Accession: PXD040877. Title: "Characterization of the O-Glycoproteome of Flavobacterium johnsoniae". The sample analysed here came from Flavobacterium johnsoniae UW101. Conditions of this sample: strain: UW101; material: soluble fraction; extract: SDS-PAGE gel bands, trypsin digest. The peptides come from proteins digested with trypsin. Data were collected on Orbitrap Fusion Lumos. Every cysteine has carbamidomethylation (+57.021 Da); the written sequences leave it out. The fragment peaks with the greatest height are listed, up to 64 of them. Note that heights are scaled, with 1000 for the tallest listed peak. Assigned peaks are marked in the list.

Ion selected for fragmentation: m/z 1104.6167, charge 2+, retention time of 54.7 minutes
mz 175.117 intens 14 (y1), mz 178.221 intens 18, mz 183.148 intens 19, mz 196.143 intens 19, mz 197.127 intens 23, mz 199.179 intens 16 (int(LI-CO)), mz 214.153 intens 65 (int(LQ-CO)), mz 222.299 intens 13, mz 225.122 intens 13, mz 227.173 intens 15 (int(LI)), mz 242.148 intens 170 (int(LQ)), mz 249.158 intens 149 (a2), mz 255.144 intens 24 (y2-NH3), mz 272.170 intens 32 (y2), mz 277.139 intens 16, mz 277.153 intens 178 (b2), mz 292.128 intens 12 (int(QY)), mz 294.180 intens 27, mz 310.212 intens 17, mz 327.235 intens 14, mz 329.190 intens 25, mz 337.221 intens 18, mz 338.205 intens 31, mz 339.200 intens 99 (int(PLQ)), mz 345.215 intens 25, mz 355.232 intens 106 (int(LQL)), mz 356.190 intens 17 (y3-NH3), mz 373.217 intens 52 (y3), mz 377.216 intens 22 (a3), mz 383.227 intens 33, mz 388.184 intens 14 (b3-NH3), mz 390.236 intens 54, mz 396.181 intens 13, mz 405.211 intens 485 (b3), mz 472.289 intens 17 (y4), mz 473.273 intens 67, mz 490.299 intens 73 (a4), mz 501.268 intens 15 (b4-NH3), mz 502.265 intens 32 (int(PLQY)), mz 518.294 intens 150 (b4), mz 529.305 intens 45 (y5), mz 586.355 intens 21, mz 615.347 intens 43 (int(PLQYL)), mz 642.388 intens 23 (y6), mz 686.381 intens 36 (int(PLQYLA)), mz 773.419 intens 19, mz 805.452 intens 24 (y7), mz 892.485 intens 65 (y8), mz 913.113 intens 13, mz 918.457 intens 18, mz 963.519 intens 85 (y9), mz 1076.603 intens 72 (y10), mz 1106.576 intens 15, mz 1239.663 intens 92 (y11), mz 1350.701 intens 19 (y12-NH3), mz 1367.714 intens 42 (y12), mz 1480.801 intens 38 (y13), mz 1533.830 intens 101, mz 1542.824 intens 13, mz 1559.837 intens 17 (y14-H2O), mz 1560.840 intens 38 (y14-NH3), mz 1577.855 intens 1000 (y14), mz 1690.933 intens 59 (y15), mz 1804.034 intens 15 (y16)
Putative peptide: YLQLIPLQYLASYLGVTPR
Confidence: near certain, 99%
PTMs: none; Calculated mass: 2207.2354 Da; Cleavages seen: 17 of 18; Protein: Cyclic nucleotide-binding protein (Fjoh_4533, A5FB82); Protein positions: 158-176; Protein's organism: Flavobacterium johnsoniae; Order not fixed by the main ion series: Y1-L2